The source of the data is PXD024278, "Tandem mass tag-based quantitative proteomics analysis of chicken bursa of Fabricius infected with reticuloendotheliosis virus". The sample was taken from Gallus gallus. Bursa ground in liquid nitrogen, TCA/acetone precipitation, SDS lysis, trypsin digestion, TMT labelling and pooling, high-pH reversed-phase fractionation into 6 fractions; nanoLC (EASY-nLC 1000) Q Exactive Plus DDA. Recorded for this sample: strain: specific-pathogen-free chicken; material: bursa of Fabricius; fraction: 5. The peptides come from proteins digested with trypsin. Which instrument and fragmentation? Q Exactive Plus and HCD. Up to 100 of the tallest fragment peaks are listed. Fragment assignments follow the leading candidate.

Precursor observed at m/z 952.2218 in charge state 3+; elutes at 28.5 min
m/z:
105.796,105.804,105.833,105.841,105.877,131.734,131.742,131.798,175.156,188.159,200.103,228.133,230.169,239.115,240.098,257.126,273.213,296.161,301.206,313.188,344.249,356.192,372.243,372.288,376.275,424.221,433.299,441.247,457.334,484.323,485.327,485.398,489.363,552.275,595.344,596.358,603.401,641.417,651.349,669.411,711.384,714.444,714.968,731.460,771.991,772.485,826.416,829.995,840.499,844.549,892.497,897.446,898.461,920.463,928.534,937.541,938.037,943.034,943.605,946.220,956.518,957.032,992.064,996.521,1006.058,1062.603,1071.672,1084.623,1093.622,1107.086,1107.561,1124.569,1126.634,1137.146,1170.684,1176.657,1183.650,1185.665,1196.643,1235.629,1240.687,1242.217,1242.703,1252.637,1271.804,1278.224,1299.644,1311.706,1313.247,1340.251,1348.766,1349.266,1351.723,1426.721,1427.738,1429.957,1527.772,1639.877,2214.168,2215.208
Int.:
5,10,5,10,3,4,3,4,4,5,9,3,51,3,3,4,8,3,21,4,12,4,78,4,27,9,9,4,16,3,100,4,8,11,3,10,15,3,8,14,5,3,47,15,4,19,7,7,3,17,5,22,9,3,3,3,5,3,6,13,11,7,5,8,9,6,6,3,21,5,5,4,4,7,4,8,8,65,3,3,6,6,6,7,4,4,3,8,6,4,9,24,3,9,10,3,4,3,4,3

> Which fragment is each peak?
mz,ion
376.275,y1 +K[TMT6plex]
489.363,y2 +L
603.401,y3 +N
731.460,y4 +Q
844.549,y5 +L
943.605,y6 +V
1071.672,y7 +Q
714.968,y8++ +K[TMT6plex]
772.485,y9++ +D
829.995,y10++ +D
938.037,y12++ +SE
1093.622,y15++ +PTL
1137.146,y16++ +S
1185.665,y17++ +P
1242.217,y18++ +L
301.206,b1 +[TMT6plex]-A
372.243,b2 +A
485.327,b3 +L
669.411,b5 +PS
1311.706,b11
1426.721,b12 +D
892.497,b13++ +K[TMT6plex]
956.518,b14++ +Q
1006.058,b15++ +V
1062.603,b16++ +L
1126.634,b17++ +Q
1183.650,b18++ +N
714.444,y4-NH3
1084.623,y15-H2O++
1176.657,y17-H2O++
273.213,a1
344.249,a2
457.334,a3
641.417,a5
946.220,parent-H2O+++
228.133,int. QV
356.192,int. LQN
230.169,whole tag

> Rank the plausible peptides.
  [TMT6plex]-AALPSPTLSEDDK[TMT6plex]QVLQNLK[TMT6plex]	0.99

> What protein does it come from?
Tyrosine-protein phosphatase non-receptor type 23 (PTPN23, A0A8V1ADX0), residues 542 to 561.

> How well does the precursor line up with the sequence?
From the calculated m/z, 952.2213, an error of +0.5 ppm follows.